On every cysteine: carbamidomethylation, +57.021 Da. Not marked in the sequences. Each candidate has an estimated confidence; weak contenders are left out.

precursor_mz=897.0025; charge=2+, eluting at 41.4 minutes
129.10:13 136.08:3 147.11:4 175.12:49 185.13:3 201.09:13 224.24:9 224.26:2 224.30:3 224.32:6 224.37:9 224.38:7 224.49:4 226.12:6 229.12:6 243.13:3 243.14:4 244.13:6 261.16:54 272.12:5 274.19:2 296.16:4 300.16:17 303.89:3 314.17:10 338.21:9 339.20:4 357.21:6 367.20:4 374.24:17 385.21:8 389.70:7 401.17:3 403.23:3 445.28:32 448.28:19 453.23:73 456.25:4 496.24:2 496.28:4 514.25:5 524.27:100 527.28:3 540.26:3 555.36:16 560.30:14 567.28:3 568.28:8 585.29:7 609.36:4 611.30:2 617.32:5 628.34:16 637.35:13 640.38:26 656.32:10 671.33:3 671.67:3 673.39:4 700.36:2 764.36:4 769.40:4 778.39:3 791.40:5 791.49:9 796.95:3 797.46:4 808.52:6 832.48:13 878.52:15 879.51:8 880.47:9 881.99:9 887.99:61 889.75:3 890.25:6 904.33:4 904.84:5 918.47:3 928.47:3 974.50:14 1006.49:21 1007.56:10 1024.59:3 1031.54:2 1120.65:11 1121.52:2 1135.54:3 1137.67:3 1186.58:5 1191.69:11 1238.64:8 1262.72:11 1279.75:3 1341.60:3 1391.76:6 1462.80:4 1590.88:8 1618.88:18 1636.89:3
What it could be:
1. EALAEAALESPRPALVR | 99%
Mods: none
Elemental formula: C78H133N23O25
Monoisotopic mass: 1791.9843 Da
Mass error: +3.4 ppm
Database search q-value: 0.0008
Taxon: Homo sapiens
Observed mass: 1791.990 Da
Annotated peaks: precursor-H2O(2+) 887.99 | y(1) 175.12 | y(12)(2+) 640.38 | y(8)(2+) 448.28 | b(16) 1618.88 | y(5) 555.36 | y(8)-NH3 878.52 | y(16)(2+) 832.48 | b(2) 201.09 | y(10)-NH3 1120.65 | y(11)-NH3 1191.69 | y(12)-NH3 1262.72 | y(9)-NH3 1007.56 | b(7) 656.32 | b(3) 314.17 | y(7)-NH3 791.49 | a(16) 1590.88 | b(4) 385.21 | b(12) 1238.64 | b(6) 585.29 | y(7) 808.52 | y(13)-NH3 1391.76 | a(4) 357.21 | b(5) 514.25 | int AEA 272.12 | b(3)-H2O 296.16 | b(8) 769.40 | y(14)-NH3 1462.80 | b(4)-H2O 367.20 | y(15)(2+) iso1 797.46 | y(15)(2+) 796.95 | b(6)-H2O 567.28 | y(12) 1279.75 | y(9) 1024.59 | y(10) 1137.67 | b(5)-H2O 496.24 | y(2) 274.19 | b(12)-NH3(2+) 611.30

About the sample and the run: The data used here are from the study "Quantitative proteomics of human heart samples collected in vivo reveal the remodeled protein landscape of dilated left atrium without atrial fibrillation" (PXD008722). The biological source of the sample is Homo sapiens. The sample: material: right atrium biopsy; clinical group: mitral valve regurgitation; fraction: 8. Proteolytic enzyme: trypsin. Acquired on Q Exactive with HCD.